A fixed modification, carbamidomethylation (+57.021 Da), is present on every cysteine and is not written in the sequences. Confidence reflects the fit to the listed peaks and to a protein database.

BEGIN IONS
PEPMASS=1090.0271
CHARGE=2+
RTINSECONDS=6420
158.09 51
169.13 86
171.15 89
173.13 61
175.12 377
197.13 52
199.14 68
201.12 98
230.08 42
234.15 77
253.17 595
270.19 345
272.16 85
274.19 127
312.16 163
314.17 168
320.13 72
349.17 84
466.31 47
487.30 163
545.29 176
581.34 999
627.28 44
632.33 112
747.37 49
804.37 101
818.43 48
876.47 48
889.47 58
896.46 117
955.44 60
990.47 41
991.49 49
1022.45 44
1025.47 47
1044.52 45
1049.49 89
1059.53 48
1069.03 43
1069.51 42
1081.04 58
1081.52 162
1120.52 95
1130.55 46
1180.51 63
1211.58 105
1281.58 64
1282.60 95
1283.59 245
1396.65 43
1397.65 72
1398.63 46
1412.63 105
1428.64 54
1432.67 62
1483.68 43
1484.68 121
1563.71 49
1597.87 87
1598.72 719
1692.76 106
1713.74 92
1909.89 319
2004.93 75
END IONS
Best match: LRPVDWEYACAAMEQLAR
Reliability: confident, 99%
Modifications: only the fixed ones | Elemental formula: C95H147N27O28S2 | Calculated monoisotopic mass: 2178.0350 Da | Intensity explained: 63% | Bond coverage: 13 of 17 | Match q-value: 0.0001 | Taxon: Bombyx mori | Neutral mass: 2178.040 Da
Identified fragments: 158.09: y1-NH3; 169.13: int PV-CO; 175.12: y1; 197.13: int PV; 253.17: b2-NH3; 270.19: b2; 312.16: int PVD; 466.31: b4; 487.30: y4; 581.34: b5; 627.28: int PVDWE; 818.43: y7; 889.47: y8; 896.46: b7; 955.44: y16(2+); 1049.49: y9; 1059.53: b8; 1081.52: prec-NH3(2+); 1120.52: y10; 1130.55: b9; 1283.59: y11; 1412.63: y12; 1432.67: b12; 1563.71: b13; 1598.72: y13; 1692.76: b14; 1713.74: y14; 2004.93: b17

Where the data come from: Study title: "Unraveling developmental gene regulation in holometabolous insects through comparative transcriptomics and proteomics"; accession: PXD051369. Organism: Bombyx mori. Sample details: material: whole animal; time: egg, freshly laid (white); stage: egg. Digestion protease: trypsin. Fragmentation by HCD; spectra measured on Orbitrap Exploris 480.